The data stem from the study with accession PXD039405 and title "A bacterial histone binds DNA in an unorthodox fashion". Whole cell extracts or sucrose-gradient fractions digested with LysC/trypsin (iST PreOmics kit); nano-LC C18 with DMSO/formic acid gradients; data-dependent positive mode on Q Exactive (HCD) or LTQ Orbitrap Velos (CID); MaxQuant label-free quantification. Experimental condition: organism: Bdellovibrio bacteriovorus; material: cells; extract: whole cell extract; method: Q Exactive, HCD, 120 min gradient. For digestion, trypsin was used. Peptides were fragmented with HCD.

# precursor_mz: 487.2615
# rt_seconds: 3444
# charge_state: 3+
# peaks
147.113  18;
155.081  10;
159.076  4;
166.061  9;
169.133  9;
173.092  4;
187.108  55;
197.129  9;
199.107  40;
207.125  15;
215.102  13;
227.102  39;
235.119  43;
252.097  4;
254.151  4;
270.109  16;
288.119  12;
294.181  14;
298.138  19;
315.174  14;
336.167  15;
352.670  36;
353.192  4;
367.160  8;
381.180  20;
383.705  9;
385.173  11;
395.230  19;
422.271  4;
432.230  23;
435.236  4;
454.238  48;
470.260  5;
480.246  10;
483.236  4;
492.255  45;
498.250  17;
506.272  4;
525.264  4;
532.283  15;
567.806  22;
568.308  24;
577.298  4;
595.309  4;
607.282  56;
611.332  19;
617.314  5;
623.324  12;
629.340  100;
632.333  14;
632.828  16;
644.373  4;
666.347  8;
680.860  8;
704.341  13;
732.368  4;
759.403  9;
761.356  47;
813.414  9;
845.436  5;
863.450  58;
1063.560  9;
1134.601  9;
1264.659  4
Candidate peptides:
1) VPEASLPHPHTFK	99%
Calculated monoisotopic mass: 1458.7619 Da; Precursor error: +0.5 ppm; Explained intensity: 49%; Bonds covered: 11 of 12; From protein: Type 2 DNA topoisomerase 6 subunit B (top6B, A0A150WNL2); Species: Bdellovibrio bacteriovorus; Order not shown by the fragments: S5-L6
Peaks accounted for: 147.113 -> y1, 169.133 -> a2, 197.129 -> b2, 270.109 -> internal EAS-H2O, 288.119 -> internal EAS, 294.181 -> y2, 298.138 -> internal PEA, 315.174 -> y5^2, 336.167 -> internal PHT, 383.705 -> y6^2, 385.173 -> internal PEAS, 395.230 -> y3, 432.230 -> y7^2, 435.236 -> internal SLPH, 454.238 -> y12^3, 483.236 -> internal PHTF, 532.283 -> y4, 567.806 -> y10^2, 568.308 -> y10^2 M+1, 595.309 -> internal PEASLP, 611.332 -> y5-H2O, 623.324 -> y11-H2O^2, 629.340 -> y5, 632.333 -> y11^2, 680.860 -> y12^2, 813.414 -> b8-H2O, 845.436 -> y7-H2O, 863.450 -> y7, 1063.560 -> y9, 1134.601 -> y10